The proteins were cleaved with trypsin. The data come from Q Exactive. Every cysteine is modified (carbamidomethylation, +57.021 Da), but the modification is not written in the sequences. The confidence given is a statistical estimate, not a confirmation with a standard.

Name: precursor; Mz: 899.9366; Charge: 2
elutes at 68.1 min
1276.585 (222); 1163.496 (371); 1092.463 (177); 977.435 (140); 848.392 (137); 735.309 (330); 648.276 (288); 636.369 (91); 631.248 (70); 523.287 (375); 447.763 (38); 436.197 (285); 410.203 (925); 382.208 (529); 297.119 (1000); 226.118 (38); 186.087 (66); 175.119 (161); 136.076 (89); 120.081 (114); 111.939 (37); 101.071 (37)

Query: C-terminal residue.
Arginine, i.e. R.

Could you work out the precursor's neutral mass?
Multiplying (m/z − 1.00728) by 2 gives a neutral mass of 1797.859 Da.

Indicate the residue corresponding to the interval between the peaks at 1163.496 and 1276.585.
It works out to 113.089, which fits leucine or isoleucine (L/I) (residue mass 113.084).

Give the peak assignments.
175.119 [y1+ +R]; 436.197 [y3+ +TC]; 648.276 [y5+ +PD]; 735.309 [y6+ +S]; 848.392 [y7+ +I]; 977.435 [y8+ +E]; 1092.463 [y9+ +D]; 1163.496 [y10+ +A]; 1276.585 [y11+ +L]; 297.119 [b3+ +[-17.0265]-QGQ]; 410.203 [b4+ +I]; 523.287 [b5+ +L]; 636.369 [b6+ +L]; 631.248 [y5-NH3+]; 382.208 [a4+]; 186.087 [internal GQ]; 101.071 [immonium Q]

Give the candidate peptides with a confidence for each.
[-17.0265]-QGQILLADEISPDTCR
Confidence: confident, 99%

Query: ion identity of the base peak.
m/z 297.119 is assigned as b3+, that is, the first 3 residues (QGQ), charge 1+.

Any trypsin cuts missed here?
None were missed.